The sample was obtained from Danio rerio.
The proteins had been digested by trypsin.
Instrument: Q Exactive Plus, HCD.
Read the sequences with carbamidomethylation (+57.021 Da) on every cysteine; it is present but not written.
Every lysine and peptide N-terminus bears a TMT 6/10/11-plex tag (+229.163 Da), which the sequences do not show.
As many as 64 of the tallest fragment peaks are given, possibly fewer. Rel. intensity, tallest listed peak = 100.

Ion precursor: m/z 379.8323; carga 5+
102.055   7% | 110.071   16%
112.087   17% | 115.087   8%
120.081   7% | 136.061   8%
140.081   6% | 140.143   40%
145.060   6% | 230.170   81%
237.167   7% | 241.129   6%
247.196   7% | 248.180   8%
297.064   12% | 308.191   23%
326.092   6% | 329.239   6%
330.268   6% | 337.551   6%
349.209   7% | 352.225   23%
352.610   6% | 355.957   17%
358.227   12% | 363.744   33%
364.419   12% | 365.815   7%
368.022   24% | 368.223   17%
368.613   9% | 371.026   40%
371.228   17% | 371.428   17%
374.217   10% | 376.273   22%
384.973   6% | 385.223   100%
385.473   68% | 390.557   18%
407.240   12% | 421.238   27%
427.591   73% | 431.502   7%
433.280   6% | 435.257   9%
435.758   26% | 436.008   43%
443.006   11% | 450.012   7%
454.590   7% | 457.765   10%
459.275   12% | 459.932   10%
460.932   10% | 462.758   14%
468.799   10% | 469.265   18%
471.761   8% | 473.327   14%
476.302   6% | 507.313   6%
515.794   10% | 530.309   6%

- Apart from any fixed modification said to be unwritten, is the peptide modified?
  No, none to report.

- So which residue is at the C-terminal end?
  That is lysine (K).

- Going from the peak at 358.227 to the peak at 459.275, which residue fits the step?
  Between the peaks lies a gap of 101.048, matching threonine (T), for which the residue mass is 101.048.

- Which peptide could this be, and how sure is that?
  1. QTRPETARPRPK (0.99)

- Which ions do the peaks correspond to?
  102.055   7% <immonium E> | 110.071   16% <?>
112.087   17% <immonium R-NH3> | 115.087   8% <?>
120.081   7% <?> | 136.061   8% <?>
140.081   6% <?> | 140.143   40% <?>
145.060   6% <?> | 230.170   81% <intact tag>
237.167   7% <y_2²⁺> | 241.129   6% <?>
247.196   7% <?> | 248.180   8% <?>
297.064   12% <?> | 308.191   23% <b_3²⁺>
326.092   6% <?> | 329.239   6% <?>
330.268   6% <?> | 337.551   6% <?>
349.209   7% <?> | 352.225   23% <y_7³⁺>
352.610   6% <?> | 355.957   17% <?>
358.227   12% <b_1> | 363.744   33% <y_4²⁺>
364.419   12% <?> | 365.815   7% <?>
368.022   24% <?> | 368.223   17% <?>
368.613   9% <?> | 371.026   40% <?>
371.228   17% <?> | 371.428   17% <?>
374.217   10% <?> | 376.273   22% <y_1>
384.973   6% <?> | 385.223   100% <?>
385.473   68% <?> | 390.557   18% <b_8³⁺>
407.240   12% <?> | 421.238   27% <b_5²⁺>
427.591   73% <y_9³⁺> | 431.502   7% <?>
433.280   6% <y_5-NH3²⁺> | 435.257   9% <?>
435.758   26% <?> | 436.008   43% <?>
443.006   11% <?> | 450.012   7% <?>
454.590   7% <?> | 457.765   10% <?>
459.275   12% <b_2> | 459.932   10% <?>
460.932   10% <?> | 462.758   14% <b_6-H2O²⁺>
468.799   10% <y_6-NH3²⁺> | 469.265   18% <?>
471.761   8% <b_6²⁺> | 473.327   14% <y_2>
476.302   6% <?> | 507.313   6% <internal-RPRP>
515.794   10% <?> | 530.309   6% <?>

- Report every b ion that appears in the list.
  b1, b2, b3, b5, b6 and b8.

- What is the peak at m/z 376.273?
  The m/z 376.273 peak is y_1, meaning the last residue (K), charge 1+.

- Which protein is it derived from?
  Ribosomal protein S10 (rps10, Q7T1J9), residues 97 to 108.

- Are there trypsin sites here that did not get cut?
  It has none.